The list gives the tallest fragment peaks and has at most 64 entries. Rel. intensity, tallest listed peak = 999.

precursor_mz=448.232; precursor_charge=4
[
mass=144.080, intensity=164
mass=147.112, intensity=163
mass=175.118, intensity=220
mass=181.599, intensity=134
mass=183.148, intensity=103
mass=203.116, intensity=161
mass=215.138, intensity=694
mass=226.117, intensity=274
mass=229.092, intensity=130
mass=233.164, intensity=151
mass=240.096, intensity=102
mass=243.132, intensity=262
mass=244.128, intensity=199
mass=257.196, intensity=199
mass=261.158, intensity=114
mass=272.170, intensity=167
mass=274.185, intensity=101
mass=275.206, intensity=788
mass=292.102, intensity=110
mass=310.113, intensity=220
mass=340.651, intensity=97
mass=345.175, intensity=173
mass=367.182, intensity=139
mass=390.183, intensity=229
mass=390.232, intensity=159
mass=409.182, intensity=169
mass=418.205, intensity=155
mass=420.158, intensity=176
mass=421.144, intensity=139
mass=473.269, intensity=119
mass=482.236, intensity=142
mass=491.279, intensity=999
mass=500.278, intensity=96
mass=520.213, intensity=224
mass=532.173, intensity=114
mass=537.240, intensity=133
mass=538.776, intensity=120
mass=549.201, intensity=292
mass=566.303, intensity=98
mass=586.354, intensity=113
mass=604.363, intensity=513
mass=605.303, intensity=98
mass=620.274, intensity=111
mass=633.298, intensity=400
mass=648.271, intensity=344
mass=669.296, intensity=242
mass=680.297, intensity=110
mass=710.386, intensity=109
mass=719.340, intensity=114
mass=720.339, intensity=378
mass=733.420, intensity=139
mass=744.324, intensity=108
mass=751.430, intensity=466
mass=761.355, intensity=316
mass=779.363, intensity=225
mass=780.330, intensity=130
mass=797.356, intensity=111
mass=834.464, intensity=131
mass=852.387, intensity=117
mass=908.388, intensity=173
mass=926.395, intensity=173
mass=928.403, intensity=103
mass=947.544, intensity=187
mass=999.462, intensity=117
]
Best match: IEQGDHVIM(+15.99)FLTDKK (confidence 0.99)
Modified residues: oxidation on M9 | Formula: C79H128N20O25S | Calculated mass: 1788.9080 Da | Matched intensity: 52% | Cleavages seen: 9 of 14 | Measured neutral mass: 1788.899 Da
Peak assignments:
m/z 147.112: y1
m/z 275.206: y2
m/z 390.232: y3
m/z 491.279: y4
m/z 604.363: y5
m/z 751.430: y6
m/z 243.132: b2
m/z 680.297: b6
m/z 340.651: b6++
m/z 779.363: b7
m/z 390.183: b7++
m/z 257.196: y2-H2O
m/z 473.269: y4-H2O
m/z 586.354: y5-H2O
m/z 733.420: y6-H2O
m/z 834.464: y7-CH4SO
m/z 947.544: y8-CH4SO
m/z 761.355: b7-H2O
m/z 215.138: a2
m/z 233.164: internal FL-CO
m/z 244.128: internal DK
m/z 261.158: internal FL
m/z 310.113: internal GDH
m/z 345.175: internal TDK
m/z 409.182: internal GDHV

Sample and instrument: Digestion enzyme: trypsin. These are HCD spectra acquired on Orbitrap Fusion Lumos.